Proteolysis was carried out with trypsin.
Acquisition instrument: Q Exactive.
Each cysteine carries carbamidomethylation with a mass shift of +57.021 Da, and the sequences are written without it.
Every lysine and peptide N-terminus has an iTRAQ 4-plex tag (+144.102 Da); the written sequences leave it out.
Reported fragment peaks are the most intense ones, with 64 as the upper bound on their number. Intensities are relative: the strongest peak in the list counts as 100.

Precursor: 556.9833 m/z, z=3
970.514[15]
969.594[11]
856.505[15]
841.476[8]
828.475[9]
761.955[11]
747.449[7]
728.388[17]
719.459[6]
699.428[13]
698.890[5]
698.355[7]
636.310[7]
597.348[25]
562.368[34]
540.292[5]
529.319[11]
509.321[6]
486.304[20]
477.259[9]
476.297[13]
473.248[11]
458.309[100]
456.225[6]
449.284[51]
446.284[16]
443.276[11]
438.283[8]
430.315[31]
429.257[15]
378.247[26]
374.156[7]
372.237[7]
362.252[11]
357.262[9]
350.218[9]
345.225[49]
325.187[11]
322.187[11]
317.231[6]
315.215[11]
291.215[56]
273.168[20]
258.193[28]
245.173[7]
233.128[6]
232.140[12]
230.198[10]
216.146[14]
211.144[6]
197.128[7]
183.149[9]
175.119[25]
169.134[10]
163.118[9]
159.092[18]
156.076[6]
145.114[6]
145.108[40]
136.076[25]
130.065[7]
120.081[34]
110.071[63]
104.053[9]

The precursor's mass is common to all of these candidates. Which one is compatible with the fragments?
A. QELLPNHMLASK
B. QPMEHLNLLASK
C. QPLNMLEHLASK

Chosen: C (QPLNMLEHLASK). Count of matched b and y ions: 6 for A, 6 for B and 13 for C.

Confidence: confident, 99%
Explained peaks:
291.215: y1
378.247: y2
449.284: y3
562.368: y4
699.428: y5
350.218: y5^2+
828.475: y6
698.890: y11^2+
273.168: b1
597.348: b4
728.388: b5
841.476: b6
970.514: b7
245.173: a1
322.187: internal HLA
325.187: internal PLN
456.225: internal PLNM
698.355: internal PLNMLE
104.053: imm(M)
110.071: imm(H)
145.108: whole tag